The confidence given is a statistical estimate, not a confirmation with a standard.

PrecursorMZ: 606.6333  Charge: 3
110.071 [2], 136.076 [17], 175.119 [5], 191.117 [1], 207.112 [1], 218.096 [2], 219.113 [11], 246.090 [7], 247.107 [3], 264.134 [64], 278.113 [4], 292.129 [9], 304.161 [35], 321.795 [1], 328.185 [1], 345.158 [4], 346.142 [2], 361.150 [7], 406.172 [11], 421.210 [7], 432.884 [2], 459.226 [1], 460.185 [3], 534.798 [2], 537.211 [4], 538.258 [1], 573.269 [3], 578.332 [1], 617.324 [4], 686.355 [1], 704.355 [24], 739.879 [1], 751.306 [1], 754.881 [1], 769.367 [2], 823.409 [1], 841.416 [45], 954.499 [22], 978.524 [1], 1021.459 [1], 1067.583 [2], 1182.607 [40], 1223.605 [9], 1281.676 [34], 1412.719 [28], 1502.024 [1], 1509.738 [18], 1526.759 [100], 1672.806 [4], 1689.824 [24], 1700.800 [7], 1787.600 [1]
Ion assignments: 175.12 -> y1 +R; 304.16 -> y2 +E; 617.32 -> y5 +VVD; 704.36 -> y6 +S; 841.42 -> y7 +H; 421.21 -> y7 2+; 954.50 -> y8 +I; 1067.58 -> y9 +I; 1182.61 -> y10 +D; 1281.68 -> y11 +V; 1412.72 -> y12 +M; 1526.76 -> y13 +N; 1689.82 -> y14 +Y; 292.13 -> b2 +[+57.0215]-AY; 406.17 -> b3 +N; 537.21 -> b4 +M; 751.31 -> b6 +VD; 823.41 -> y7-H2O; 1509.74 -> y13-NH3; 754.88 -> y13-H2O 2+; 1672.81 -> y14-NH3; 264.13 -> a2; 218.10 -> internal NM-CO; 246.09 -> internal NM; 278.11 -> internal YN; 328.19 -> internal VDI; 345.16 -> internal NMV; 346.14 -> internal MVD; 459.23 -> internal MVDI; 460.19 -> internal NMVD; 110.07 -> immonium H; 136.08 -> immonium Y
Top hit: [+57.0215]-AYNMVDIIHSVVDER - 85% / anything else - 15%
Calculated mass: 1816.8778 Da
Share of listed intensity explained: 90%
Stretches of unproven order: V11-D13

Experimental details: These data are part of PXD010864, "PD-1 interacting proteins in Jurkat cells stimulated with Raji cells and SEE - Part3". Taxon: Homo sapiens. Experimental condition: strain: Jurkat T cells with Raji B cells; material: cell lysate; extract: Strep-Tactin affinity purification of PD-1 complexes. Digested with trypsin. MS/MS acquired on Orbitrap Fusion Lumos. Fragment peaks have been charge-reduced to 1+ wherever their charge could be determined.